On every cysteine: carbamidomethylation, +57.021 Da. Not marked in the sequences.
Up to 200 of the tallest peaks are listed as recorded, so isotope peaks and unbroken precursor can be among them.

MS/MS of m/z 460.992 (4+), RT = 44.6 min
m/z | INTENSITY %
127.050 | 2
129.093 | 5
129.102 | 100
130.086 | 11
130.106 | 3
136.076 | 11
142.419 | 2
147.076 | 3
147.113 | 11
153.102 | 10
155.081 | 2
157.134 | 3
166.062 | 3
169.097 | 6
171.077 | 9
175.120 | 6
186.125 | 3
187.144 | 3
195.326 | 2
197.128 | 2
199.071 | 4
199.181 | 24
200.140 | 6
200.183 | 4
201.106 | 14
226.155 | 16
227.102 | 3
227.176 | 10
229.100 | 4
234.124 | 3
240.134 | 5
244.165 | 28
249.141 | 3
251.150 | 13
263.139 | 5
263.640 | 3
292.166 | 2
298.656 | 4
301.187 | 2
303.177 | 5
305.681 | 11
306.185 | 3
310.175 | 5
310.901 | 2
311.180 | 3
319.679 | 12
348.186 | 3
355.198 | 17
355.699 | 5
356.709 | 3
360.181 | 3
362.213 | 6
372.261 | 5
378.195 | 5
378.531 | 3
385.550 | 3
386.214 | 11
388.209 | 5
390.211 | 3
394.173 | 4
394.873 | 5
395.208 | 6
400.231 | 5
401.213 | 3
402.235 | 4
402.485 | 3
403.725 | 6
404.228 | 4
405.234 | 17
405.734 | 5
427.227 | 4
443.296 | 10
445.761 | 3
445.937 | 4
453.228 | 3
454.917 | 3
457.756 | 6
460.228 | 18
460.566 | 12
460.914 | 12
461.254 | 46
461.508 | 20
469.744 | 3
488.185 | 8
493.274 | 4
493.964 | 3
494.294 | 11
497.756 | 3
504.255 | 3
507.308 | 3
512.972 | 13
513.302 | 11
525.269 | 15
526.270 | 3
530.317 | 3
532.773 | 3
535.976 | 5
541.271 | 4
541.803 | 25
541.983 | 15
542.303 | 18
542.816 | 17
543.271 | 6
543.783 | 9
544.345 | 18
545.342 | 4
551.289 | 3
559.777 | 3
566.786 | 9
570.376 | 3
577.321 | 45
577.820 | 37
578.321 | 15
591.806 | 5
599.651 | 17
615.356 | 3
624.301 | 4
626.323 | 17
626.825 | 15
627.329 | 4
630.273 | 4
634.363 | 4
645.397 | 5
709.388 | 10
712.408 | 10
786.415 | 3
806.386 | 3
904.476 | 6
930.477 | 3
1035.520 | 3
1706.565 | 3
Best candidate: LHHHLAPMGSDTTAKPK, 99%
Chemical formula: C80H129N25O23S; Explained intensity: 32%; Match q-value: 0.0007; Species: Nematostella vectensis; Peptide ends: one end was not made by the enzyme; Order taken from the database: L1-H2
Fragment assignments: 129.102 = y1-H2O+, 244.165 = y2+, 544.345 = y5+, 355.198 = b6++, 226.155 = y2-H2O+, 525.269 = b4+, 251.150 = b2+, 319.679 = b5++, 130.086 = y1-NH3+, 147.113 = y1+, 443.296 = y4+, 709.388 = b6+, 566.786 = y11++, 488.185 = PMGSD internal, 403.725 = b7++, 904.476 = y9+, 378.195 = y11+++, 645.397 = y6+, 263.139 = b4++, 355.699 = b6++ isotope, 372.261 = y3+, 388.209 = b3+, 541.271 = b10++, 402.235 = TTAK internal, 404.228 = b7++ isotope, 130.106 = y1-H2O+ isotope, 263.640 = b4++ isotope, 378.531 = y11+++ isotope, 497.756 = b9++, 526.270 = b4+ isotope, 1035.520 = y10+, 301.187 = TAK internal

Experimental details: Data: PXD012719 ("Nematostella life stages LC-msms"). Origin (species): Nematostella vectensis. Proteins were subjected to digestion with trypsin. The instrument in this experiment was Q Exactive; ions were fragmented by HCD.